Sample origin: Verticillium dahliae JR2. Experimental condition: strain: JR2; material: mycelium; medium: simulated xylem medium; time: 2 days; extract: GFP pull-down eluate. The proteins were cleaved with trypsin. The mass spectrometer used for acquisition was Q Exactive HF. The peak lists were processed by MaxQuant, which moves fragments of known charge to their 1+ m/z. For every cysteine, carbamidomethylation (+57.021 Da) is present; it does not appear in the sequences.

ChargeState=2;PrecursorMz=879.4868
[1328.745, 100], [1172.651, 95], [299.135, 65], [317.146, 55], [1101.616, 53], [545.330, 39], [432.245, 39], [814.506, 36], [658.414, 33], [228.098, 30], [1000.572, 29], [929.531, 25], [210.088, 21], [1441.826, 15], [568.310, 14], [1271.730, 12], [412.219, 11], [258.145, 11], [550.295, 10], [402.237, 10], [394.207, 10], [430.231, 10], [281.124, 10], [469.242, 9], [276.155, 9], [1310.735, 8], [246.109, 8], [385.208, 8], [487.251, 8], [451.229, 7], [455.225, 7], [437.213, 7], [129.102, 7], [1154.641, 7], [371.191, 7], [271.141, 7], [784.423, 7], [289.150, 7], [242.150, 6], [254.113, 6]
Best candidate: GSTAIGVATADGVILGVEK, 99%
Elemental formula: C76H132N20O27
Calculated mass: 1756.9571 Da
Intensity explained: 89%
Cleavages seen: 13 of 18
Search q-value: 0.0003
Measured neutral mass: 1756.959 Da
Stretches of unproven order: G1-T3, G12-V13, G16-V17, E18-K19
Fragment matches: y14 1328.745 | y12 1172.651 | b4-H2O 299.135 | b4 317.146 | y11 1101.616 | y5 545.330 | y4 432.245 | y8 814.506 | y6 658.414 | b3-H2O 228.098 | y10 1000.572 | y9 929.531 | y15 1441.826 | b7-H2O 568.310 | y13 1271.730 | b5-H2O 412.219 | y2-H2O 258.145 | a5 402.237 | b5 430.231 | b6-H2O 469.242 | y2 276.155 | y14-H2O 1310.735 | b3 246.109 | internal DGVI 385.208 | b6 487.251 | y1-H2O 129.102 | y12-H2O 1154.641 | a4 289.150 | internal AIG 242.150